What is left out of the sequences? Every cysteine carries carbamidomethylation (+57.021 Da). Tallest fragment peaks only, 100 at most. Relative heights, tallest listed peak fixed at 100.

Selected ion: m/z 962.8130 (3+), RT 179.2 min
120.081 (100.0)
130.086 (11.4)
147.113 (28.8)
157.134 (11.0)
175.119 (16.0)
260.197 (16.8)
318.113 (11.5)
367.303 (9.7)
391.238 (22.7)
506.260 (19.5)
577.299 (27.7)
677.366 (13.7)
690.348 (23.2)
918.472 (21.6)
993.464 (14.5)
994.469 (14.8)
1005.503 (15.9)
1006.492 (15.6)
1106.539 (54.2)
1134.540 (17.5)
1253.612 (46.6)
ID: KGDEFISSELFLLAAMESGGQVADMLK
Assignment confidence: 0.90
Chemical formula: C127H204N30O42S2 | Mass error: -0.7 ppm | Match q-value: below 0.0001 | Organism: Proteus mirabilis | Order taken from the database: K1-I6, S7-E9, L12-M16, G19-V22
Matched peaks: immonium F 120.081, y(1)-NH3 130.086, y(1) 147.113, y(2) 260.197, internal ADM 318.113, y(3) 391.238, y(4) 506.260, y(5) 577.299, b(6) 690.348, y(9) 918.472, b(9) 993.464, b(9) M+1 994.469, y(10) 1005.503, b(10) 1106.539, y(11) 1134.540, b(11) 1253.612

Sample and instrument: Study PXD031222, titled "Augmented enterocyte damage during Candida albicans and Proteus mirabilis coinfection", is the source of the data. The study covers Candida albicans and Proteus mirabilis HI4320. Sample conditions: strain: HI4320; medium: KBM cell culture medium; treatment: none (unconditioned medium); time: 5 h. The digestion used trypsin. MS instrument: Q Exactive HF.